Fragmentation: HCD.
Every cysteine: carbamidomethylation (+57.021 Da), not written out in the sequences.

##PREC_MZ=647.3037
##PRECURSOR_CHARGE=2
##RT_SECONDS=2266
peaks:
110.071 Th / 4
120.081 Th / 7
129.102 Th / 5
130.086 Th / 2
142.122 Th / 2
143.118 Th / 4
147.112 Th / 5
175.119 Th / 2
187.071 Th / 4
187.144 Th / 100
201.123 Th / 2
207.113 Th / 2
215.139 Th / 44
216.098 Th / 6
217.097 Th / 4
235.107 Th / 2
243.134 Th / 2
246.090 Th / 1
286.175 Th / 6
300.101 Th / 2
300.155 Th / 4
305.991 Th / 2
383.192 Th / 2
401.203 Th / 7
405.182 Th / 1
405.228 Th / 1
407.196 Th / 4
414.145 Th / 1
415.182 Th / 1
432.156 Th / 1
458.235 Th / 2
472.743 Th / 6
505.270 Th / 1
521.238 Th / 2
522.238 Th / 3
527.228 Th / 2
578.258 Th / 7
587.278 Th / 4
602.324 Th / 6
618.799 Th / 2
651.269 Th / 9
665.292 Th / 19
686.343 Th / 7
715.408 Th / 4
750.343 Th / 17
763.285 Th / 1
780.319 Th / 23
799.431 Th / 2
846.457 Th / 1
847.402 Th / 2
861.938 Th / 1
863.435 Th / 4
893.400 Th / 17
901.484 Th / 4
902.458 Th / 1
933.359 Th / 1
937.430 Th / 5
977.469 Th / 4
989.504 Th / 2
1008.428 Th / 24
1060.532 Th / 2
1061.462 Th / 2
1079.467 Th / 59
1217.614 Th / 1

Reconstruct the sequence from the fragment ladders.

The precursor ion (m/z 647.3037, charge 2+) has a neutral mass of 1292.593 Da.

The y ions, taken from the C-terminus, build up from water plus a proton (19.018):
y1 147.112: +128.094 = K
y3 407.196: +260.084 = tentatively E + M, order unknown
y4 521.238: +114.042 = N
y5 578.258: +57.020 = G
y6 665.292: +87.034 = S
y7 780.319: +115.027 = D
y8 893.400: +113.081 = L/I
y9 1008.428: +115.028 = D
y10 1079.467: +71.039 = A
From the last y ion to the whole peptide (MH+): 214.13 = tentatively L/I + T, order unknown

Here is the b series, read from the N-terminus and starting from a proton (1.007):
b2 215.139: +214.132 = tentatively L/I + T, order unknown
b3 286.175: +71.036 = A
b4 401.203: +115.028 = D

These singly charged ions give only part of the sequence: [gap 214.132]ADLDSGN[gap 260.084]K. L = Leu or Ile.

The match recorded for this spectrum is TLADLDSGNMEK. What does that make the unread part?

The gap of 214.132 is TL, calculated 214.132.
The gap of 260.084 is ME, calculated 260.083.
Peptide mass: 1292.592 Da (calculated).

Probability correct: 99%
Fragment matches: 147.112 [y_1], 407.196 [y_3], 521.238 [y_4], 578.258 [y_5], 665.292 [y_6], 780.319 [y_7], 893.400 [y_8], 1008.428 [y_9], 1079.467 [y_10], 215.139 [b_2], 286.175 [b_3], 401.203 [b_4], 129.102 [y_1-H2O], 130.086 [y_1-NH3], 763.285 [y_7-NH3], 1061.462 [y_10-H2O], 383.192 [b_4-H2O], 187.144 [a_2], 187.071 [internal AD], 246.090 [internal NM], 300.155 [internal LAD], 415.182 [internal ADLD], 432.156 [internal GNME]